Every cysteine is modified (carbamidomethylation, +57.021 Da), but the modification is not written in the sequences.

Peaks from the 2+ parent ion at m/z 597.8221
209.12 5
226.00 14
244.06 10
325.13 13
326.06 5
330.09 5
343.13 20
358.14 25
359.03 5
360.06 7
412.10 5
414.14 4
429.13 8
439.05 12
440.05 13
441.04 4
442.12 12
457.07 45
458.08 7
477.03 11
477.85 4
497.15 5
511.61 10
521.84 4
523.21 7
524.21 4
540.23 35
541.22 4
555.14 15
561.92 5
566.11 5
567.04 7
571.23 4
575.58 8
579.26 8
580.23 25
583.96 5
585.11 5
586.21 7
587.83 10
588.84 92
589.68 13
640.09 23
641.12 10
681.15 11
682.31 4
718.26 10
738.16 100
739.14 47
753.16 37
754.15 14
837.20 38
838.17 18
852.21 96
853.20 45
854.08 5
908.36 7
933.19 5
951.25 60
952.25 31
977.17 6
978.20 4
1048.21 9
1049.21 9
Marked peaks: y5+ 477.03, y6+ 640.09, y7+ 753.16, y8+ 852.21, y9+ 951.25, y10++ 540.23, b2+ 244.06, b3+ 343.13, b4+ 442.12, b5+ 555.14, b6+ 718.26, b10+ 1048.21, b2-H2O+ 226.00, b3-H2O+ 325.13, a4+ 414.14, p-H2O++ 588.84, y5+ isotope 477.85, y6+ isotope 641.12, y7+ isotope 754.15, y8+ isotope 853.20, y9+ isotope 952.25
What it could be: {"DKVVIYGTGDK": 0.99}
Molecular formula: C53H87N13O18 | Calculated monoisotopic mass: 1193.6292 Da | Error: +0.4 ppm | Explained intensity: 51% | Order not fixed by the main ion series: G7-D10

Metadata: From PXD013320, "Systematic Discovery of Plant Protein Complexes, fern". Sample from Ceratopteris richardii. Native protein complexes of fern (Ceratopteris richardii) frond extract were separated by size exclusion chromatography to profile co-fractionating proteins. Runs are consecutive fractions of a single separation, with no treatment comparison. The protease here was trypsin. The spectra were recorded on Orbitrap Fusion. Fragment m/z values are accurate only to about 0.5.